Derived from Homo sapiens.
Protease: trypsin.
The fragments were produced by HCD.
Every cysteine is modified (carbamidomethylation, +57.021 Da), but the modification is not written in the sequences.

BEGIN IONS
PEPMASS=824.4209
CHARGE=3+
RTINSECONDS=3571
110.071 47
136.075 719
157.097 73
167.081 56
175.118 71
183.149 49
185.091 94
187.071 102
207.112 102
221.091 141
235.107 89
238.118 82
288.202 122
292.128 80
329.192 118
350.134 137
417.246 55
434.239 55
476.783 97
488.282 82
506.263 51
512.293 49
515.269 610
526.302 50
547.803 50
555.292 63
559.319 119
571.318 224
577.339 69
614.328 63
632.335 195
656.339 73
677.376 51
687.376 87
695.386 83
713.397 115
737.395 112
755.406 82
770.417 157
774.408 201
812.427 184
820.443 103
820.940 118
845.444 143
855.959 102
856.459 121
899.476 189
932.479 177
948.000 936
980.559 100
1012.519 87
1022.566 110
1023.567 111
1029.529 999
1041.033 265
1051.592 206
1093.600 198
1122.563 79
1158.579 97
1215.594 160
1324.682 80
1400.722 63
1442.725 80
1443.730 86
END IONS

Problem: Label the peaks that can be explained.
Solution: 175.118 is y1; 288.202 is y2; 417.246 is y3; 488.282 is y4; 559.319 is y5; 687.376 is y6; 774.408 is y7; 845.444 is y8; 932.479 is y9; 1029.529 is y10; 515.269 is y10^2; 1158.579 is y11; 1215.594 is y12; 555.292 is b4; 656.339 is b5; 755.406 is b6; 812.427 is b7; 1022.566 is b9; 1093.600 is b10; 1442.725 is b13; 506.263 is y10-H2O^2; 737.395 is b6-H2O; 157.097 is int. VG; 167.081 is int. PS-H2O; 185.091 is int. PS; 187.071 is int. GE; 207.112 is int. AY-CO; 221.091 is int. YG; 235.107 is int. AY; 292.128 is int. AYG; 350.134 is int. YGE; 110.071 is imm(H); 136.075 is imm(Y); 1023.567 is b9 isotope; 1443.730 is b13 isotope

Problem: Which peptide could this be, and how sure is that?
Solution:
* (ac)-YVIHTVGPIAYGEPSASQAAELR: 0.99